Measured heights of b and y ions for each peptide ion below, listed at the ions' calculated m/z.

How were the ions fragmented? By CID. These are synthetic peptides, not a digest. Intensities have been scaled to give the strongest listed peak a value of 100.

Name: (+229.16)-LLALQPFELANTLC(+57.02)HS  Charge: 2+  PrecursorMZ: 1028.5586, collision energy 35
343.254 14.0 [b1]; 403.139 9.0 [y3]; 456.338 24.0 [b2]; 458.221 1.0 [y8++]; 516.224 5.0 [y4]; 527.375 35.0 [b3];
617.271 7.0 [y5]; 640.460 37.0 [b4]; 644.803 1.0 [y11++]; 708.832 2.0 [y12++]; 731.314 10.0 [y6]; 768.518 100.0 [b5];
800.893 5.0 [y14++]; 802.351 11.0 [y7]; 857.435 2.0 [y15++]; 865.571 2.0 [b6]; 915.435 18.0 [y8]; 976.037 25.0 [b15++];
1012.639 11.0 [b7]; 1044.478 3.0 [y9]; 1141.682 22.0 [b8]; 1191.546 2.0 [y10]; 1254.766 15.0 [b9]; 1288.599 56.0 [y11];
1325.803 20.0 [b10]; 1416.658 4.0 [y12]; 1439.846 9.0 [b11]; 1529.742 7.0 [y13]; 1540.894 7.0 [b12]; 1600.779 7.0 [y14];
1653.978 8.0 [b13]; 1713.863 6.0 [y15]; 1814.008 10.0 [b14]

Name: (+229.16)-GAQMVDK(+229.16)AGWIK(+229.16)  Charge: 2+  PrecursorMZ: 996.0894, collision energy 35
287.192 2.0 [b1]; 358.229 4.0 [b2]; 376.276 26.0 [y1]; 486.287 14.0 [b3]; 489.360 13.0 [y2]; 580.881 51.0 [y6++];
594.844 4.0 [b7++]; 617.328 15.0 [b4]; 630.363 4.0 [b8++]; 638.395 2.0 [y7++]; 658.873 8.0 [b9++]; 675.439 8.0 [y3];
687.929 4.0 [y8++]; 716.396 11.0 [b5]; 732.461 22.0 [y4]; 751.913 27.0 [b10++]; 753.449 4.0 [y9++]; 803.498 19.0 [y5];
808.455 26.0 [b11++]; 817.479 9.0 [y10++]; 831.423 100.0 [b6]; 852.997 7.0 [y11++]; 1160.756 83.0 [y6]; 1188.681 15.0 [b7];
1259.718 17.0 [b8]; 1275.782 17.0 [y7]; 1316.740 8.0 [b9]; 1374.851 8.0 [y8]; 1502.819 15.0 [b10]; 1505.891 5.0 [y9];
1615.903 19.0 [b11]; 1633.950 4.0 [y10]; 1704.987 1.0 [y11]

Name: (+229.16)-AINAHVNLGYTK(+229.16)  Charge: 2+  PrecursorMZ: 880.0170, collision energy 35
301.207 23.1 [b1]; 376.276 26.9 [y1]; 414.291 30.8 [b2]; 477.323 23.1 [y2]; 528.334 57.7 [b3]; 580.835 7.7 [y8++];
599.371 50.0 [b4]; 640.387 23.1 [y3]; 673.375 3.8 [y10++]; 692.383 7.7 [b11++]; 697.408 84.6 [y4]; 729.917 15.4 [y11++];
736.430 76.9 [b5]; 810.492 38.5 [y5]; 835.499 76.9 [b6]; 924.535 100.0 [y6]; 949.542 42.3 [b7]; 1023.604 61.5 [y7];
1062.626 42.3 [b8]; 1119.647 15.4 [b9]; 1160.662 61.5 [y8]; 1231.700 26.9 [y9]; 1282.711 11.5 [b10]; 1345.743 30.8 [y10];
1383.758 7.7 [b11]; 1458.827 15.4 [y11]

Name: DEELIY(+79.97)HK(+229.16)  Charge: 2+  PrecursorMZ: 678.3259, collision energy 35
245.077 9.0 [b2]; 374.119 34.0 [b3]; 376.276 59.0 [y1]; 435.228 25.0 [y4++]; 487.203 40.0 [b4]; 490.692 4.0 [b7++];
491.770 48.0 [y5++]; 513.335 75.0 [y2]; 556.291 30.0 [y6++]; 600.288 28.0 [b5]; 620.812 53.0 [y7++]; 756.364 100.0 [y3];
843.317 13.0 [b6]; 869.448 42.0 [y4]; 980.376 28.0 [b7]; 982.532 9.0 [y5]; 1111.575 1.0 [y6]

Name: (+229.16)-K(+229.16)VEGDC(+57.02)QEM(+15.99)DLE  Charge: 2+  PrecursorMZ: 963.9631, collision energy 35
587.428 5.9 [b1]; 638.342 5.9 [b7++]; 686.497 3.9 [b2]; 702.863 25.5 [b8++]; 776.381 11.8 [b9++]; 815.539 13.7 [b3];
833.894 100.0 [b10++]; 890.437 43.1 [b11++]; 940.339 5.9 [y7]; 987.588 29.4 [b5]; 1147.618 2.0 [b6]; 1275.677 3.9 [b7];
1404.719 3.9 [b8]

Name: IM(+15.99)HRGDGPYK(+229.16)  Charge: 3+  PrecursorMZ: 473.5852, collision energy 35
188.642 1.0 [y1++]; 261.127 8.0 [b2]; 270.173 1.0 [y2++]; 277.647 2.0 [b4++]; 306.158 1.0 [b5++]; 318.700 17.0 [y3++];
347.210 10.0 [y4++]; 363.671 41.0 [b6++]; 376.276 52.0 [y1]; 392.182 13.0 [b7++]; 398.186 3.0 [b3]; 404.724 1.0 [y5++];
433.234 4.0 [y6++]; 440.708 19.0 [b8++]; 511.285 16.0 [y7++]; 522.240 10.0 [b9++]; 539.339 17.0 [y2]; 554.287 2.0 [b4];
579.815 100.0 [y8++]; 611.308 2.0 [b5]; 636.392 7.0 [y3]; 653.332 27.0 [y9++]; 693.413 22.0 [y4]; 726.335 6.0 [b6];
783.357 6.0 [b7]; 865.462 1.0 [y6]

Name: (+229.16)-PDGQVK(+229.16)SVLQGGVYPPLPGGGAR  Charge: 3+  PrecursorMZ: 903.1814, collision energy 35
411.235 4.0 [y9++]; 442.250 21.3 [b2]; 499.271 4.0 [b3]; 514.273 20.0 [y6]; 542.332 9.3 [b6++]; 570.812 4.0 [y12++];
585.848 13.3 [b7++]; 627.330 8.0 [b4]; 635.382 28.0 [b8++]; 691.924 37.3 [b9++]; 724.410 8.0 [y8]; 726.398 6.7 [b5];
755.953 58.6 [b10++]; 769.428 6.7 [y16++]; 784.464 18.7 [b11++]; 812.975 37.3 [b12++]; 821.463 92.0 [y9]; 862.509 100.0 [b13++];
944.041 97.3 [b14++]; 984.526 29.3 [y10]; 991.573 9.3 [y18++]; 992.567 10.7 [b15++]; 1041.107 6.7 [y19++]; 1083.595 6.7 [y11];
1097.635 13.3 [b17++]; 1105.136 5.3 [y20++]; 1133.647 52.0 [y21++]; 1140.616 10.7 [y12]; 1170.688 5.3 [b7]; 1174.673 8.0 [b19++];
1191.161 9.3 [y22++]; 1197.637 21.3 [y13]; 1231.694 6.7 [b21++]; 1267.213 6.7 [b22++]; 1269.757 5.3 [b8]; 1325.696 16.0 [y14];
1382.841 5.3 [b9]; 1438.780 5.3 [y15]; 1510.899 1.3 [b10]; 1624.881 1.3 [y17]; 1887.074 4.0 [b14]

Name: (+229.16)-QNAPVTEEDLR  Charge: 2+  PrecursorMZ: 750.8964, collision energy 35
288.203 64.0 [y2]; 358.229 8.0 [b1]; 403.230 4.0 [y3]; 472.272 16.0 [b2]; 515.264 10.0 [y9++]; 532.273 7.0 [y4];
543.309 24.0 [b3]; 640.362 2.0 [b4]; 661.315 2.0 [y5]; 739.430 12.0 [b5]; 762.363 3.0 [y6]; 840.478 7.0 [b6];
861.431 1.0 [y7]; 958.484 27.0 [y8]; 969.520 13.0 [b7]; 1029.521 8.0 [y9]; 1098.563 8.0 [b8]; 1143.564 15.0 [y10];
1213.590 100.0 [b9]; 1326.674 6.0 [b10]

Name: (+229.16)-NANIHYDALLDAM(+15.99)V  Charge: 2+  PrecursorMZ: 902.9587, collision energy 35
265.122 1.0 [y2]; 336.159 2.0 [y3]; 344.213 2.0 [b1]; 415.250 2.0 [b2]; 451.186 2.0 [y4]; 529.293 21.0 [b3];
564.270 30.0 [y5]; 621.327 29.0 [b9++]; 638.816 2.0 [y11++]; 642.377 13.0 [b4]; 677.354 14.0 [y6]; 677.869 9.0 [b10++];
695.837 2.0 [y12++]; 731.356 4.0 [y13++]; 735.383 100.0 [b11++]; 748.391 3.0 [y7]; 770.901 81.0 [b12++]; 779.436 19.0 [b5];
844.419 66.0 [b13++]; 863.418 5.0 [y8]; 942.500 9.0 [b6]; 1026.481 2.0 [y9]; 1057.526 10.0 [b7]; 1128.564 10.0 [b8];
1163.540 5.0 [y10]; 1241.648 16.0 [b9]; 1276.624 1.0 [y11]; 1354.732 11.0 [b10]; 1461.704 1.0 [y13]; 1469.759 6.0 [b11];
1540.796 3.0 [b12]